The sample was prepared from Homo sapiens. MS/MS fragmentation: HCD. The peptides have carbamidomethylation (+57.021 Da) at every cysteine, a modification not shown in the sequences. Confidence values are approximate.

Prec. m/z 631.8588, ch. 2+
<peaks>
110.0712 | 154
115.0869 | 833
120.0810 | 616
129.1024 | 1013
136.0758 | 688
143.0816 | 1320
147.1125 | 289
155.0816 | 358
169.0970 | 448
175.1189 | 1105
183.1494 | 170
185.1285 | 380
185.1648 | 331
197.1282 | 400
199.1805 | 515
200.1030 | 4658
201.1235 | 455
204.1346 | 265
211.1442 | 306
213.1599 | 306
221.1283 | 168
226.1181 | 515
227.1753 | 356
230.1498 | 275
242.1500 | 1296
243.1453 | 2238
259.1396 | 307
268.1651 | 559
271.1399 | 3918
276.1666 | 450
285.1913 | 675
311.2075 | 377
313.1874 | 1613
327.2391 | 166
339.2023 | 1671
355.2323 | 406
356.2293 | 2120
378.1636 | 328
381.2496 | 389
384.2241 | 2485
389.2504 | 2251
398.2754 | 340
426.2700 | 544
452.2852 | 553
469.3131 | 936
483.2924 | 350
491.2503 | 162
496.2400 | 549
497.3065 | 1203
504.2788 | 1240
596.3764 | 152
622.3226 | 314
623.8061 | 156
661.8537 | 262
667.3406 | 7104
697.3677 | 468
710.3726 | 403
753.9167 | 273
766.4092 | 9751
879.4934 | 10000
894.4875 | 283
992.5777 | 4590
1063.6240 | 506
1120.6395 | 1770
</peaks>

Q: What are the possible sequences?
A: {"AAGALLVYDITR": "secure, 99%"}

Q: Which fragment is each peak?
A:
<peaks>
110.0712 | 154 [?]
115.0869 | 833 [a2]
120.0810 | 616 [?]
129.1024 | 1013 [?]
136.0758 | 688 [imm. Y]
143.0816 | 1320 [b2]
147.1125 | 289 [?]
155.0816 | 358 [?]
169.0970 | 448 [?]
175.1189 | 1105 [y1]
183.1494 | 170 [?]
185.1285 | 380 [internal AL]
185.1648 | 331 [internal LV-CO]
197.1282 | 400 [?]
199.1805 | 515 [internal LL-CO]
200.1030 | 4658 [b3]
201.1235 | 455 [?]
204.1346 | 265 [?]
211.1442 | 306 [?]
213.1599 | 306 [internal LV]
221.1283 | 168 [?]
226.1181 | 515 [?]
227.1753 | 356 [internal LL]
230.1498 | 275 [?]
242.1500 | 1296 [internal GAL]
243.1453 | 2238 [a4]
259.1396 | 307 [y2-NH3]
268.1651 | 559 [?]
271.1399 | 3918 [b4]
276.1666 | 450 [y2]
285.1913 | 675 [?]
311.2075 | 377 [?]
313.1874 | 1613 [internal AGAL]
327.2391 | 166 [?]
339.2023 | 1671 [?]
355.2323 | 406 [internal GALL]
356.2293 | 2120 [a5]
378.1636 | 328 [internal VYD]
381.2496 | 389 [?]
384.2241 | 2485 [b5]
389.2504 | 2251 [y3]
398.2754 | 340 [?]
426.2700 | 544 [?]
452.2852 | 553 [?]
469.3131 | 936 [a6]
483.2924 | 350 [?]
491.2503 | 162 [internal LVYD]
496.2400 | 549 [?]
497.3065 | 1203 [b6]
504.2788 | 1240 [y4]
596.3764 | 152 [b7]
622.3226 | 314 [?]
623.8061 | 156 [?]
661.8537 | 262 [?]
667.3406 | 7104 [y5]
697.3677 | 468 [?]
710.3726 | 403 [?]
753.9167 | 273 [?]
766.4092 | 9751 [y6]
879.4934 | 10000 [y7]
894.4875 | 283 [?]
992.5777 | 4590 [y8]
1063.6240 | 506 [y9]
1120.6395 | 1770 [y10]
</peaks>

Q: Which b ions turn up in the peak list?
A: b2, b3, b4, b5, b6 and b7.

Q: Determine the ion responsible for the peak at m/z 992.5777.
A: The peak at m/z 992.5777 is the ion y8, which here means the last 8 residues (LLVYDITR), charge 1+.

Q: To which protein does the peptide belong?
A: Ras-related protein Rab-2A (RAB2A, P61019), residues 79 to 90; the same sequence is also encoded elsewhere (other genes: 1).